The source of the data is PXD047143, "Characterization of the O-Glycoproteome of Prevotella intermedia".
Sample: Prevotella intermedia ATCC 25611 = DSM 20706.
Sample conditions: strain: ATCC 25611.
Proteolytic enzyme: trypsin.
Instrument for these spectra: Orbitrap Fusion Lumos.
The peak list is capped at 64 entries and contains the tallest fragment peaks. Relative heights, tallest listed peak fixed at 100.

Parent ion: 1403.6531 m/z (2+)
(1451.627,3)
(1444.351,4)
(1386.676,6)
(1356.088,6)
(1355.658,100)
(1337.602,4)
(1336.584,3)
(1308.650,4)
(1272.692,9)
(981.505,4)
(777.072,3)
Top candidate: EVSSAQLANNEVLSGTEYM[+15.9949]HNNNLR
Conf.: tentative
Ions assigned: b(13) at 1355.66 | y(12) at 1451.63